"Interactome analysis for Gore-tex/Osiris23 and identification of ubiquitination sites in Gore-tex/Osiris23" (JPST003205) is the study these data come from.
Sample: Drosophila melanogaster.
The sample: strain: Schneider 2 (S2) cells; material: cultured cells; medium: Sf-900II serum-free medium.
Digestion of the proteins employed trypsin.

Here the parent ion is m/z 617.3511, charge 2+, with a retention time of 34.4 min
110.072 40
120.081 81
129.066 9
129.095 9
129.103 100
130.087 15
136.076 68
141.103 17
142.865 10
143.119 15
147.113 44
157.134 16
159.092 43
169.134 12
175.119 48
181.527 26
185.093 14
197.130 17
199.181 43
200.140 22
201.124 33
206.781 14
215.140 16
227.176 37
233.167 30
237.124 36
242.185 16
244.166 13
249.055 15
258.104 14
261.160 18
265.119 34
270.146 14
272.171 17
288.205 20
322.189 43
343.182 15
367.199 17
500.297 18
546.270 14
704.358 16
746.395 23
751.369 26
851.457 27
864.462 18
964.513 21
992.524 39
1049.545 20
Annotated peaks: 175.119 (y1 +R), 322.189 (y2 +F), 751.369 (y6), 864.462 (y7 +L), 992.524 (y8 +Q), 242.185 (b2 +KL), 120.081 (imm(F))
Top candidate: KLQLSLNDFR
Confidence: 0.99
Formula: C55H92N16O16
Monoisotopic mass: 1232.6877 Da
Error: -0.1 ppm
Intensity explained: 21%
Bonds covered: 5 of 9
Source protein: Pescadillo homolog (CG4364, Q9VL96)
Precursor neutral mass: 1232.688 Da